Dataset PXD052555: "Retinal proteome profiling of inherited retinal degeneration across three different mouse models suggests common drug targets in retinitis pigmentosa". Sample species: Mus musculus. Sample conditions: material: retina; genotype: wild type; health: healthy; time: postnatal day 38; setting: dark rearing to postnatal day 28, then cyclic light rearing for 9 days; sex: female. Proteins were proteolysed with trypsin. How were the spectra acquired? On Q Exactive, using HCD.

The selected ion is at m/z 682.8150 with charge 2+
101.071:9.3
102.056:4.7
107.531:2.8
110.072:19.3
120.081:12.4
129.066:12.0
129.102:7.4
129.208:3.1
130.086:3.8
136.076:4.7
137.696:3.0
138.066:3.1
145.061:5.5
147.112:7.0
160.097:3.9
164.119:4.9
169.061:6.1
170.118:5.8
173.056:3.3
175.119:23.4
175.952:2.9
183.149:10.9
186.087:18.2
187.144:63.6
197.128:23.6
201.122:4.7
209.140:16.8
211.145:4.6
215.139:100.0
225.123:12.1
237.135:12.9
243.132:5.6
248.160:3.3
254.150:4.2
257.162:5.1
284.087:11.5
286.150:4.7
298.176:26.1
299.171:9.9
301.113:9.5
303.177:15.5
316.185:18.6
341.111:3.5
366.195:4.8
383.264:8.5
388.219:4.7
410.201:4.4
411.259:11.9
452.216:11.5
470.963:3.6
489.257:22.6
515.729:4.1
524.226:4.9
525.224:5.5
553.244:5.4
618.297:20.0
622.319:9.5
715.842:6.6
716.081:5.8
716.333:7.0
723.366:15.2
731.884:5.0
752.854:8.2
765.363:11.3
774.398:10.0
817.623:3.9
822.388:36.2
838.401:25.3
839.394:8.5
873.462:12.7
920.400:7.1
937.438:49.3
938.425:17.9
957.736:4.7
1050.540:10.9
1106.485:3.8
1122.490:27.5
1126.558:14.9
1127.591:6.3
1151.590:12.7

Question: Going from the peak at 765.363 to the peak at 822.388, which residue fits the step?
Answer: For a gap of 57.025, the match is glycine (G), with residue mass 57.021.

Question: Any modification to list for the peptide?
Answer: No, none to report.

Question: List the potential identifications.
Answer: EIGQDGFEWQR
Confidence in the match: 99%

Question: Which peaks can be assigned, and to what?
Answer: 101.07: imm(Q); 102.06: a1; 120.08: imm(F); 175.12: y1; 215.14: a2; 225.12: b2-H2O; 243.13: b2; 286.15: y2-NH3; 299.17: int IGQ; 301.11: int GQD; 303.18: y2; 410.20: b4-H2O; 489.26: y3; 524.23: y8-H2O 2+; 525.22: b5-H2O; 553.24: y9-NH3 2+; 618.30: y4; 765.36: y5; 822.39: y6; 920.40: y7-NH3; 1122.49: y9
Probable co-eluting peptide: TLTIVDTGIGM[Oxidation]TK, 2+, precursor 683.37. Ions: 147.11: y1; 248.16: y2; 316.19: b3; 452.22: y4; 622.32: y6; 723.37: y7; 1151.59: y11